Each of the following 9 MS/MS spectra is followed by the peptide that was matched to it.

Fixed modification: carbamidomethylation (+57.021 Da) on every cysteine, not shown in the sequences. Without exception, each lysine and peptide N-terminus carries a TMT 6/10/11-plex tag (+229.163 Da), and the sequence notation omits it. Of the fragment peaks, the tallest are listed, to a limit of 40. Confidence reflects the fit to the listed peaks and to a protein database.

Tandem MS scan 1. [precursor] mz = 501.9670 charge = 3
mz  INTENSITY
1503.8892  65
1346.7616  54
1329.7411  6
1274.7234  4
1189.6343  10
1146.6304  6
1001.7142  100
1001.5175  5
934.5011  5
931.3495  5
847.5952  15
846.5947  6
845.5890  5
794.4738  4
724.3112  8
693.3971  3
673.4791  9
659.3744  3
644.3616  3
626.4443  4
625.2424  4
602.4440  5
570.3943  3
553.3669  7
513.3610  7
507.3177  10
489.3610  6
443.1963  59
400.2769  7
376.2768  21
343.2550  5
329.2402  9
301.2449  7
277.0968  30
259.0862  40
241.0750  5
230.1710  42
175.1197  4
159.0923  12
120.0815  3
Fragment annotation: 1503.8892 (p); 230.1710 (cleaved tag); 376.2768 (y_1); 159.0923 (immonium W); 507.3177 (y_2); 553.3669 (b_3-NH3); 934.5011 (y_6); 343.2550 (b_1); 794.4738 (b_6-NH3); 570.3943 (b_3); 693.3971 (y_3)
Call: IARPGSWMK (highly likely, 90%)
Error: -0.4 ppm
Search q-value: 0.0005
Precursor neutral mass: 1502.879 Da

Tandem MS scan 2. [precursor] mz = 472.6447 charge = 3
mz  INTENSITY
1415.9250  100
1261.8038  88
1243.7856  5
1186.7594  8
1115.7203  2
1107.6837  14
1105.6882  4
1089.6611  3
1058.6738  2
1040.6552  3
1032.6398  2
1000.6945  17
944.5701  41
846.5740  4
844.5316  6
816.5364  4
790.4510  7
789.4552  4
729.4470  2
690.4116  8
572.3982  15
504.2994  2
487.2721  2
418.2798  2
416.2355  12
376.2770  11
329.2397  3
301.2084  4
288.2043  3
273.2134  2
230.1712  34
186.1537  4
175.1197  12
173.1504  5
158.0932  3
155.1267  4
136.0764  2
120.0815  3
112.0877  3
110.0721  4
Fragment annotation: 1415.9250 (p); 230.1712 (cleaved tag); 1000.6945 (y_5); 572.3982 (y_3); 416.2355 (b_2); 376.2770 (y_1); 844.5316 (b_4); 816.5364 (a_4); 301.2084 (b_1); 1040.6552 (b_6); 487.2721 (b_3); 1115.7203 (y_6); 273.2134 (a_1)
Call: ADAKPVK (almost certain, 98%)
Error: +0.4 ppm
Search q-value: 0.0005
Precursor neutral mass: 1414.912 Da

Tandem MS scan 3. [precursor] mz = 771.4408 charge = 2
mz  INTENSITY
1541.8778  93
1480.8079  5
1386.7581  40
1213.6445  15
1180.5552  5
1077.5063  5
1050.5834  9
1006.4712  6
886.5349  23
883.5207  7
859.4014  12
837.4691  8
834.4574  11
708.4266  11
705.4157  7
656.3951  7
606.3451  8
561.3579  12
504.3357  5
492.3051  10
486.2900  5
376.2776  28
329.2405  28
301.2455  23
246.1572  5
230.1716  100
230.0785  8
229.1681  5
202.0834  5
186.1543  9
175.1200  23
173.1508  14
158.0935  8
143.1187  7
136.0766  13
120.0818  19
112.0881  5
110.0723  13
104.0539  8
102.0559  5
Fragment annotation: 230.1716 (cleaved tag); 1541.8778 (p); 376.2776 (y_1); 329.2405 (b_1); 301.2455 (a_1); 120.0818 (immonium F); 1213.6445 (y_10); 136.0766 (immonium Y); 561.3579 (y_4); 834.4574 (b_6); 708.4266 (y_5); 492.3051 (b_2); 1050.5834 (y_9); 837.4691 (y_6); 606.3451 (b_4); 705.4157 (b_5); 102.0559 (immonium E); 504.3357 (y_3)
Call: VYGGVEFGGAK (almost certain, 99%)
Error: +1.0 ppm
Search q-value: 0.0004
Precursor neutral mass: 1540.867 Da

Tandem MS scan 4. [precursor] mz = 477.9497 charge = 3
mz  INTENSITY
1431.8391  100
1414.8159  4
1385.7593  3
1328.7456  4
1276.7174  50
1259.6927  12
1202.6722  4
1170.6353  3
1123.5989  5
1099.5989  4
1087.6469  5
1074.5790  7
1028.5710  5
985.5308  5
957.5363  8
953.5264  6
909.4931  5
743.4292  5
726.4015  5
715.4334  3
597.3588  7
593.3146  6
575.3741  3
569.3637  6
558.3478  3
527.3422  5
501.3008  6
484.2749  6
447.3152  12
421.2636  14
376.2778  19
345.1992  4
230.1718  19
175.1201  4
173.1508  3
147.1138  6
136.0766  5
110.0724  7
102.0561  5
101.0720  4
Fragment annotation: 1431.8391 (p); 376.2778 (y_1); 230.1718 (cleaved tag); 447.3152 (y_2); 957.5363 (a_6); 597.3588 (b_3-NH3); 501.3008 (b_2); 484.2749 (b_2-NH3); 102.0561 (immonium E); 743.4292 (b_4); 1087.6469 (y_7); 726.4015 (b_4-NH3); 985.5308 (b_6); 101.0720 (immonium Q); 345.1992 (b_1); 558.3478 (y_3-NH3); 715.4334 (a_4); 575.3741 (y_3)
Call: DRIENQAK (almost certain, 99%)
Error: +1.8 ppm
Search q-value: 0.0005
Precursor neutral mass: 1430.827 Da

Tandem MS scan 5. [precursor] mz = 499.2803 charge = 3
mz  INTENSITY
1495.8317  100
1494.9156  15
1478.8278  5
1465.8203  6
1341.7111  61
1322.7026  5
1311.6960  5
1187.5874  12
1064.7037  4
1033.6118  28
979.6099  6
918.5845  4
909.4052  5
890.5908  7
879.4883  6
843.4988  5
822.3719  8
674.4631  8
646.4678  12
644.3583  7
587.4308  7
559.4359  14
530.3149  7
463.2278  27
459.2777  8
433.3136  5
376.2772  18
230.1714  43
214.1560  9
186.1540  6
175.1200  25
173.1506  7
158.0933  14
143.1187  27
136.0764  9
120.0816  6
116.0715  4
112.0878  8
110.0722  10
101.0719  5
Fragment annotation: 1495.8317 (p); 230.1714 (cleaved tag); 1033.6118 (b_5); 463.2278 (y_5); 175.1200 (y_1); 158.0933 (y_1-NH3); 559.4359 (a_1); 646.4678 (a_2); 674.4631 (b_2); 112.0878 (immonium R-NH3); 822.3719 (y_8); 587.4308 (b_1); 890.5908 (a_4); 120.0816 (immonium F); 909.4052 (y_9); 918.5845 (b_4)
Call: KSPFDSSGGR (almost certain, 99%)
Error: -0.4 ppm
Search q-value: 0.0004
Precursor neutral mass: 1494.819 Da

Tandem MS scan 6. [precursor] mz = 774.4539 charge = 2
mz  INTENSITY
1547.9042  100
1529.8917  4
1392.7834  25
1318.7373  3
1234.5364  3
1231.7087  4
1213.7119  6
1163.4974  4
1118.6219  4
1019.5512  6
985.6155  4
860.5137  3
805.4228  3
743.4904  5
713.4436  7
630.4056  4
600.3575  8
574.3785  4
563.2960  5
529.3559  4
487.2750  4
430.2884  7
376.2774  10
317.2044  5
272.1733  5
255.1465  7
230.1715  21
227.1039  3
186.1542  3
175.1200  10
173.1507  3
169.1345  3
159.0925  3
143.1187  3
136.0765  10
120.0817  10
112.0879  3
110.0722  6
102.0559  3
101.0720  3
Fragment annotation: 1547.9042 (p); 230.1715 (cleaved tag); 136.0765 (immonium Y); 175.1200 (y_1); 255.1465 (y_2-NH3); 430.2884 (b_2); 1019.5512 (y_8); 1213.7119 (y_10-H2O); 272.1733 (y_2); 743.4904 (b_5); 563.2960 (y_4); 317.2044 (b_1); 630.4056 (b_4); 529.3559 (b_3); 985.6155 (b_7); 1231.7087 (y_10); 1118.6219 (y_9); 101.0720 (immonium Q); 112.0879 (immonium R-NH3); 102.0559 (immonium E); 805.4228 (y_6)
Call: SLVTILEQYPR (almost certain, 99%)
Error: +0.7 ppm
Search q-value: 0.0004
Precursor neutral mass: 1546.893 Da

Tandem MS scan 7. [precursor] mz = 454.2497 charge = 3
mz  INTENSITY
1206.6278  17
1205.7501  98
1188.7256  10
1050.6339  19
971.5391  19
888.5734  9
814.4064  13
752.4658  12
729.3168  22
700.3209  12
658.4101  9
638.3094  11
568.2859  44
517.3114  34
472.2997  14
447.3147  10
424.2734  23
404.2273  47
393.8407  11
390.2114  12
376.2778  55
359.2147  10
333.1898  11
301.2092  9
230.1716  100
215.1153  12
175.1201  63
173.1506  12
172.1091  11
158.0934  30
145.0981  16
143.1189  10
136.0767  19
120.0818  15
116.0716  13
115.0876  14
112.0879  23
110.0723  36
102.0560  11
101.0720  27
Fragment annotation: 230.1716 (cleaved tag); 175.1201 (y_1); 158.0934 (y_1-NH3); 101.0720 (immonium Q); 112.0879 (immonium R-NH3); 971.5391 (b_6); 472.2997 (b_2); 390.2114 (y_3); 102.0560 (immonium E); 359.2147 (b_1)
Call: ELIRDDSQR (highly likely, 95%)
Error: -2.7 ppm
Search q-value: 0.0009
Precursor neutral mass: 1359.727 Da

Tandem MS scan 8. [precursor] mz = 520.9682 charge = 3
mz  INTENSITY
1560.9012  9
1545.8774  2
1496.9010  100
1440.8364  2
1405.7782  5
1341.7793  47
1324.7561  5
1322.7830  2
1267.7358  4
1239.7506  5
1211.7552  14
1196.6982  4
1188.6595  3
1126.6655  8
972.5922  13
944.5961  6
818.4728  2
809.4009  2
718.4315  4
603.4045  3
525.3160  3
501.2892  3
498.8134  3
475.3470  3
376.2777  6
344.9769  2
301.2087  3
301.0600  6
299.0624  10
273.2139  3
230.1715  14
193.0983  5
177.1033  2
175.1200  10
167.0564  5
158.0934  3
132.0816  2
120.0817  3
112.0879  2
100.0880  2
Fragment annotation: 1211.7552 (a_9); 230.1715 (cleaved tag); 972.5922 (b_6); 175.1200 (y_1); 1560.9012 (p); 1126.6655 (b_8); 944.5961 (a_6); 1239.7506 (b_9); 1196.6982 (y_10-CH4SO); 525.3160 (y_5-CH4SO); 301.2087 (b_1); 273.2139 (a_1); 158.0934 (y_1-NH3); 501.2892 (b_3); 112.0879 (immonium R-NH3); 1322.7830 (b_10-CH4SO)
Call: AAEGGKPGIM(ox)R (highly likely, 90%)
Error: -2.0 ppm
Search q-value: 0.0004
Precursor neutral mass: 1559.883 Da

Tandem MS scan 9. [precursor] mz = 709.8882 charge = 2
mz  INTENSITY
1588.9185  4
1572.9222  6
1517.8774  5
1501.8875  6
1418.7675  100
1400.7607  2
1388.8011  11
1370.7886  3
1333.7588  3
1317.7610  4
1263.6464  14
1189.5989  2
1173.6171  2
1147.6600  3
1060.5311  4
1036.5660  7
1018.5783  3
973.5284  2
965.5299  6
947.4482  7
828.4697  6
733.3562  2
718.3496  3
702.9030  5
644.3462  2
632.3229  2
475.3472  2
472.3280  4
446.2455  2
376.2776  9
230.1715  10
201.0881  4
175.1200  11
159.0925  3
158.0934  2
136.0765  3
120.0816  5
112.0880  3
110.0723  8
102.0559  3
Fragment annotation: 1418.7675 (p); 175.1200 (y_1); 230.1715 (cleaved tag); 947.4482 (b_5); 472.3280 (y_4); 1060.5311 (b_6); 102.0559 (immonium E); 112.0880 (immonium R-NH3); 159.0925 (immonium W); 973.5284 (y_7); 632.3229 (b_3); 1173.6171 (b_7); 446.2455 (b_2); 158.0934 (y_1-NH3)
Call: SEWWELLAR (highly likely, 90%)
Error: +4.3 ppm
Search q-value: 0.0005
Precursor neutral mass: 1417.762 Da

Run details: Sample source (organism): Cupriavidus necator H16. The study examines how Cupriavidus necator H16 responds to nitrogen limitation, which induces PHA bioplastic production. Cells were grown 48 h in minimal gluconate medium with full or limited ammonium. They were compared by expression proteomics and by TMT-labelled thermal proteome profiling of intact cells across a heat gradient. Digested with trypsin. Instrument of acquisition: Q Exactive. Peaks come from MaxQuant's processed lists, in which most multiply charged fragments are given as 1+.